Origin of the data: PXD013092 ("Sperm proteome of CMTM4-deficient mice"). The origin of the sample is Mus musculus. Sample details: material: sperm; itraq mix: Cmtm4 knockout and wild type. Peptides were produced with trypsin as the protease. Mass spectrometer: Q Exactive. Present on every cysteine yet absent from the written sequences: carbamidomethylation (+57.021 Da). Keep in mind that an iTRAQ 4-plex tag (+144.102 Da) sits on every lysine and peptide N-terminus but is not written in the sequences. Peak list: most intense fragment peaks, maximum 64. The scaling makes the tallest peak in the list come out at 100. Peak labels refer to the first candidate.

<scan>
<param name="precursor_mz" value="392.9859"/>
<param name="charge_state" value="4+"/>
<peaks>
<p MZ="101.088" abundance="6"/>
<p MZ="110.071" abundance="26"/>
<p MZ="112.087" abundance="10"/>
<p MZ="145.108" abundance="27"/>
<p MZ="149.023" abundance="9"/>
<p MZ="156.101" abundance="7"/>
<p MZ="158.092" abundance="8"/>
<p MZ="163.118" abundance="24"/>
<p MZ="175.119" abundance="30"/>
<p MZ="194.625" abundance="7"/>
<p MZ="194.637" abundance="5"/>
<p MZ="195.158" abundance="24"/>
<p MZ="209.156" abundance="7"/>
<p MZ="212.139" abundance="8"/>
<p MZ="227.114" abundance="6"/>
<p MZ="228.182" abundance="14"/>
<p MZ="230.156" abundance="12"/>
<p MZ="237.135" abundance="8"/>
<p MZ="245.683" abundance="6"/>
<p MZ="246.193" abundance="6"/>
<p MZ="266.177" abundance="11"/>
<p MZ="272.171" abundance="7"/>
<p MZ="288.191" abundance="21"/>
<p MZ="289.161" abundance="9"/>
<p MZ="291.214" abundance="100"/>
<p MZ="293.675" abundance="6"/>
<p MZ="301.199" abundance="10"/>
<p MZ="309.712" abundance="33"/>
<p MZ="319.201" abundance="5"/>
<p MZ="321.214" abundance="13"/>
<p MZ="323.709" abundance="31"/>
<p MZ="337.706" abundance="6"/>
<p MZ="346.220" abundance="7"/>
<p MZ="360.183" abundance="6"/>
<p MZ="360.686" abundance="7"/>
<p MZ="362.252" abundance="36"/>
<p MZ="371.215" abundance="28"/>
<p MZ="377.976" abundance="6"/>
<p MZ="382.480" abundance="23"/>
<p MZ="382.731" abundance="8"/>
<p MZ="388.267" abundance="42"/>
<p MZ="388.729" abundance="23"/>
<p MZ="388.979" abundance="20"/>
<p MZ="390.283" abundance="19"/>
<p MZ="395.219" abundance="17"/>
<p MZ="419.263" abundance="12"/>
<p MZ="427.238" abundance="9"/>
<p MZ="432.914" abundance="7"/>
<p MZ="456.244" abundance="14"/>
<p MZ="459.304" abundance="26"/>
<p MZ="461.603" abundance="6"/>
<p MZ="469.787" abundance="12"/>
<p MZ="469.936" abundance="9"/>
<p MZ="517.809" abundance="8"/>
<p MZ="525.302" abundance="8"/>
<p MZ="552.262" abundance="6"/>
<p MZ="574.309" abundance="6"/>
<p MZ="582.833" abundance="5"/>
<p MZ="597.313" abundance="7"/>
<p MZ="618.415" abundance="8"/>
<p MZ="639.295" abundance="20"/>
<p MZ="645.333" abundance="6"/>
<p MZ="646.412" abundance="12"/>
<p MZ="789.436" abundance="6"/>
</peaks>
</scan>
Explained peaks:
112.09 imm. R-NH3
145.11 intact tag
194.63 b2 2+
194.64 y2 2+
291.21 y1
319.20 y7 3+
321.21 y4 2+
371.22 b2-NH3
388.27 y2
388.73 precursor-NH3 4+
388.98 precursor-NH3 4+ isotope
419.26 y6-NH3 2+
456.24 b7-NH3 2+
469.79 y7-NH3 2+
582.83 y9-NH3 2+
597.31 b4-NH3
Peptide candidates: {"SRPETGRPRPK": 0.99}
Formula: C61[13C]6H117N23[15N]2O18 | Precursor error: -0.3 ppm | Share of listed intensity explained: 36% | Cleavages seen: 5 of 10 | Neutral mass: 1567.914 Da | Order not fixed by the main ion series: S1-R2, P3-E4, T5-R7, P8-R9